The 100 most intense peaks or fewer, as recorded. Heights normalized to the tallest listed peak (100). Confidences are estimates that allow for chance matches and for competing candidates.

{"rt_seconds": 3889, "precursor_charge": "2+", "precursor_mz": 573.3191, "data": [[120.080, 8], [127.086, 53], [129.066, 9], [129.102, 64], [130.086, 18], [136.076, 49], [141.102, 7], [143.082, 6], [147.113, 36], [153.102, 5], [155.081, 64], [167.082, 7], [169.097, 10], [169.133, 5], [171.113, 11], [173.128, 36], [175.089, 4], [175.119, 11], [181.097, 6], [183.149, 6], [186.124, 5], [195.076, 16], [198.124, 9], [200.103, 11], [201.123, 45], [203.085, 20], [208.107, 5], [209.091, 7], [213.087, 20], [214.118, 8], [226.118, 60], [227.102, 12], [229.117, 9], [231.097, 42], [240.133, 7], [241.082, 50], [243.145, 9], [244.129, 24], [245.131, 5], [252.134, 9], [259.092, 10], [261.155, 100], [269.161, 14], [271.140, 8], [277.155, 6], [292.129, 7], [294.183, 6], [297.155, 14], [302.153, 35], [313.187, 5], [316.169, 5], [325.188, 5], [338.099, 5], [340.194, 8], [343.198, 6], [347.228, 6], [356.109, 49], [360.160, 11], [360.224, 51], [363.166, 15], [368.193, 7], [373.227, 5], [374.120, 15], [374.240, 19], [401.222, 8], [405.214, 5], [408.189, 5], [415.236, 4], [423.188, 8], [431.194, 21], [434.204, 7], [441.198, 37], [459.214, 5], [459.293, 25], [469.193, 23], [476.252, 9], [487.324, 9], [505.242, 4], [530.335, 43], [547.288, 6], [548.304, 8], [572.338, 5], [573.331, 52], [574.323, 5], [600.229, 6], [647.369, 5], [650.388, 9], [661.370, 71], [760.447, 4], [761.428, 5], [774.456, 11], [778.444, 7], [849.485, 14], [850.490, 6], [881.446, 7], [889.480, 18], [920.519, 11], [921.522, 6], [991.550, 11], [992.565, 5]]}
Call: GPAAAQYIINK (99%)
Mods: none; Molecular formula: C52H84N14O15; Calculated monoisotopic mass: 1144.6241 Da; Share of listed intensity explained: 40%; Bonds covered: 9 of 10; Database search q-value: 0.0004; Source protein: Leucine/isoleucine/valine transporter subunit, periplasmic-binding component of ABC superfamily (livK1, Q1LKG9); Location: 154-164; Precursor neutral mass: 1144.624 Da
Fragment ions: y(2) = 261.155 | y(1)-H2O = 129.102 | b(2) = 155.081 | b(3) = 226.118 | a(2) = 127.086 | imm. Y = 136.076 | y(1) = 147.113 | y(2)-NH3 = 244.129 | y(3) = 374.240 | y(1)-NH3 = 130.086 | int(AQY) = 363.166 | y(7) = 849.485 | a(4) = 269.161 | b(4) = 297.155 | y(8) = 920.519 | y(9) = 991.550 | a(3) = 198.124 | y(5) = 650.388 | y(2)-H2O = 243.145 | int(AQYI) = 476.252 | y(4) = 487.324 | int(AAA) = 214.118 | int(AAQ) = 271.140 | int(AAQY) = 434.204 | y(6) = 778.444 | b(5) = 368.193 | int(PAA) = 240.133 | y(7) M+1 = 850.490 | y(8) M+1 = 921.522 | int(QYI) = 405.214 | b(3)-H2O = 208.107 | y(2)-NH3 M+1 = 245.131

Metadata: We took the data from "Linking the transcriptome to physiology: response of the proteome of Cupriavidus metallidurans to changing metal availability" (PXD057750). The analysed material came from Cupriavidus metallidurans CH34. Experimental condition: medium: Tris-buffered mineral salt medium with sodium gluconate. Digestion of the proteins employed trypsin. Fragmentation: HCD; instrument: Orbitrap Exploris 480.